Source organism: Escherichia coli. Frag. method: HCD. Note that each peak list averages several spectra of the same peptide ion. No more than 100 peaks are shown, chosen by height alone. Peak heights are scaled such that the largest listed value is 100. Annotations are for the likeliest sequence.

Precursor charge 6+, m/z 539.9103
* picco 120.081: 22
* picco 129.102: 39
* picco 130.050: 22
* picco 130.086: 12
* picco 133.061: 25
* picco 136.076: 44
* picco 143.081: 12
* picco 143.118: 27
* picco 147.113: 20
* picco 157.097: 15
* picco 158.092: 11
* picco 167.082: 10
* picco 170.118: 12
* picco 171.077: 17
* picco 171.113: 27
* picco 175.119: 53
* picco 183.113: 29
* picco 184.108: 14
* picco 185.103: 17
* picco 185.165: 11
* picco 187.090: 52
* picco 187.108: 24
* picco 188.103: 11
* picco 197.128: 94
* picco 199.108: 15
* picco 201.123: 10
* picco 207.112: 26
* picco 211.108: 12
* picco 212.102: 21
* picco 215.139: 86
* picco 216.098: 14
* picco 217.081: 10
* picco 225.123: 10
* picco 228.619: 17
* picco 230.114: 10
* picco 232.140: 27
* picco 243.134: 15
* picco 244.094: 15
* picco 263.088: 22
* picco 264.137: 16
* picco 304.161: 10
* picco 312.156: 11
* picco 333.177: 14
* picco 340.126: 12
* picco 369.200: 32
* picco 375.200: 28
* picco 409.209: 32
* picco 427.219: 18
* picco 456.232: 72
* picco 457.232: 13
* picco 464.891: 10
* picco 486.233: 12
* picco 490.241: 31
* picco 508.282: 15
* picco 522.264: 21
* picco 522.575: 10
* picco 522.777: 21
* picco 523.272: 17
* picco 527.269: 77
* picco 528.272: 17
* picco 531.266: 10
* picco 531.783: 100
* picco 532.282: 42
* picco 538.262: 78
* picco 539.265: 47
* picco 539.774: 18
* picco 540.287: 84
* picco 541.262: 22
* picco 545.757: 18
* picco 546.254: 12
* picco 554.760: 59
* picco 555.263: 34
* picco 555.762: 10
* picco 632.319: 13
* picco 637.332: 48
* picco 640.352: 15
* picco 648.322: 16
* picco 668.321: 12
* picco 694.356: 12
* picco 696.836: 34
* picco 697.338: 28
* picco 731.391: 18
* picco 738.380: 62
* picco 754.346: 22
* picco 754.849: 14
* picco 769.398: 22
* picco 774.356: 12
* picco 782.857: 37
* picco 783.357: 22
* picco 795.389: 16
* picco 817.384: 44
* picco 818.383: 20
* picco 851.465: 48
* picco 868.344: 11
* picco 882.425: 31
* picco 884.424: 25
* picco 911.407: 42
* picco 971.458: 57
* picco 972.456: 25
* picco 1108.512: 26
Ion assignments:
136.076  imm. Y
158.092  y1-17
175.119  y1
185.103  y3^2
215.139  a2
225.123  b2-18
228.619  y4^2
232.140  y2
243.134  b2
244.094  int. AGN[+0.9840]
264.137  y5^2
340.126  int. HSD
369.200  y3
456.232  y4
457.232  y4+i
464.891  y14^3
486.233  y9^2
527.269  y5
528.272  y5+i
545.757  y10-18^2
546.254  y10-18^2+i
554.760  y10^2
555.263  y10^2+i
555.762  y10^2+2i
640.352  y6
668.321  y13^2
696.836  y14^2
697.338  y14^2+i
754.346  y15^2
754.849  y15^2+i
769.398  y7
774.356  y16-17^2
782.857  y16^2
783.357  y16^2+i
884.424  y8
971.458  y9
972.456  y9+i
1108.512  y10
Possible peptides:
  EILNTDSMHYHGSNAGN[+0.9840]GGAVHSDEIASHGR, high
Modified residues: deamidation on N17; Explained intensity: 39%; Cleavages seen: 15 of 30; Residues whose order the peaks leave open: E1-I2, L3-A15, G19-V21